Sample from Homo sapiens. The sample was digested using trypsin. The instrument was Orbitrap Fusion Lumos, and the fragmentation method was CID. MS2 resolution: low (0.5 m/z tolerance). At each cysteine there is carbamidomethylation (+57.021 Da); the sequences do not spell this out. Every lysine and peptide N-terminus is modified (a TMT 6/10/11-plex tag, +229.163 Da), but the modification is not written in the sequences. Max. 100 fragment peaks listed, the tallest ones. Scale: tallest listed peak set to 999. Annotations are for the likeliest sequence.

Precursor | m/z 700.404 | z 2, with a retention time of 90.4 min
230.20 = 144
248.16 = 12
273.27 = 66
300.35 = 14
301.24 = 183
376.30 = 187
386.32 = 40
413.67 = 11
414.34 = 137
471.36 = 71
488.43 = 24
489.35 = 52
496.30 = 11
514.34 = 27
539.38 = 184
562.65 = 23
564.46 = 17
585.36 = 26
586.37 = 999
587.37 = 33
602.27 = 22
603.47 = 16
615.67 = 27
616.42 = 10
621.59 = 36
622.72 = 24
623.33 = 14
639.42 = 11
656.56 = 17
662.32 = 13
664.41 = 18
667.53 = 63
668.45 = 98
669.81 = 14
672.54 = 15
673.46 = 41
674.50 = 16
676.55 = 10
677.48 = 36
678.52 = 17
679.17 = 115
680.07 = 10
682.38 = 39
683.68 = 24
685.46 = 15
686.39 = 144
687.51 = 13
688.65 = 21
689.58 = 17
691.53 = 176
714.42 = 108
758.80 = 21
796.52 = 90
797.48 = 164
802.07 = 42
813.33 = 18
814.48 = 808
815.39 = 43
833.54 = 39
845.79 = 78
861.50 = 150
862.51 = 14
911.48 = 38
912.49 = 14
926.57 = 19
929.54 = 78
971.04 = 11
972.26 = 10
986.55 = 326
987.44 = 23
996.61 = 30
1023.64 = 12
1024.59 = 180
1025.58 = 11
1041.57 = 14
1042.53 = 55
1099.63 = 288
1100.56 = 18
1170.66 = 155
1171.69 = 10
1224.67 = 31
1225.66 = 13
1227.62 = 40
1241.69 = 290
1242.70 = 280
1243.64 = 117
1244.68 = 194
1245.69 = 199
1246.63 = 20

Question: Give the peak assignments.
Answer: 273.27 -> a1 | 301.24 -> b1 | 376.30 -> y1 | 386.32 -> a2 | 414.34 -> b2 | 471.36 -> b3 | 539.38 -> y2 | 586.37 -> b4 | 587.37 -> b4 isotope | 668.45 -> y3-18 | 686.39 -> y3 | 687.51 -> y3 isotope | 691.53 -> precursor-18^2+ | 714.42 -> b5 | 796.52 -> y4-18 | 797.48 -> y4-17 | 814.48 -> y4 | 815.39 -> y4 isotope | 833.54 -> a6 | 861.50 -> b6 | 862.51 -> b6 isotope | 911.48 -> y5-18 | 929.54 -> y5 | 986.55 -> y6 | 987.44 -> y6 isotope | 996.61 -> a7 | 1024.59 -> b7 | 1025.58 -> b7 isotope | 1099.63 -> y7 | 1100.56 -> y7 isotope

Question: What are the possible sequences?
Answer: ALGDQFYK [99%]

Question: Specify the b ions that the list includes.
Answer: b1, b2, b3, b4, b5, b6 and b7.

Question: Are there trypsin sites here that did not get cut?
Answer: No missed cleavages.

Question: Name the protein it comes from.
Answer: Zinc finger protein DPF3 (DPF3, Q92784), residues 11 to 18.

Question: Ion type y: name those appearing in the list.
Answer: y1, y2, y3, y4, y5, y6 and y7.